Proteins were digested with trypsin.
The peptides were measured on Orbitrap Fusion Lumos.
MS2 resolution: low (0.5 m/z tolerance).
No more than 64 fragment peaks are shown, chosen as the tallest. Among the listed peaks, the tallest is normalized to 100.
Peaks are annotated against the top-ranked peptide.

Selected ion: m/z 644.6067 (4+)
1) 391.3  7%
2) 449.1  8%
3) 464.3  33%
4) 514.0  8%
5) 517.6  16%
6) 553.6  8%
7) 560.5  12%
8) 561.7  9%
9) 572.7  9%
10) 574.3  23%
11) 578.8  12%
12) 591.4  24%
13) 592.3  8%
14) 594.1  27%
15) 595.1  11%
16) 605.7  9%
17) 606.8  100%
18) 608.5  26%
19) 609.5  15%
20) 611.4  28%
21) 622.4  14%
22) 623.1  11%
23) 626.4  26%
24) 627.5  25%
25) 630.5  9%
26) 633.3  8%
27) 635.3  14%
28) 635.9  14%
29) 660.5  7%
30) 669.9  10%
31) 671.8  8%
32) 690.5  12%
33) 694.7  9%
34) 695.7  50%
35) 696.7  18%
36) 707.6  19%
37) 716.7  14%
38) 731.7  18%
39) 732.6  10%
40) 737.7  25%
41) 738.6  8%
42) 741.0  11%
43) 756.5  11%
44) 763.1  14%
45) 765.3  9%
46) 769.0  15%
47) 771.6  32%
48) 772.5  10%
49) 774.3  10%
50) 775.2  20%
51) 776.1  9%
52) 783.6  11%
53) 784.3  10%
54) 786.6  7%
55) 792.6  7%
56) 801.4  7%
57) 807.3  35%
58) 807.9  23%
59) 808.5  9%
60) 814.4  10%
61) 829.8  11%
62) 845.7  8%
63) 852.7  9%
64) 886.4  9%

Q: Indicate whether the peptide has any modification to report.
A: Yep: carbamidomethylation on C11.

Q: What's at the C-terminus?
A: Arginine (R)

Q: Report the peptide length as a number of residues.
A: It has 24 residues.

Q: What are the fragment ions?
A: 695.7 is y13++; 464.3 is y13+++; 807.3 is y22+++; 514.0 is b10++; 633.3 is b12-H2O++

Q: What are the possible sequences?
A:
1) GVAEVLRDGEC[Carbamidomethyl]PAVIIPSKPLAQR	confident, 99%

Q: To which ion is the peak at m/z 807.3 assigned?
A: The peak at m/z 807.3 comes from y22+++, that is, the last 22 residues (AEVLRDGECPAVIIPSKPLAQR), charge 3+.

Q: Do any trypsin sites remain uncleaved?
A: Missed cleavage count: 1; located after R7.

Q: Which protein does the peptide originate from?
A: Choline transporter-like protein 2 (Slc44a2, B4F795), residues 148 to 171.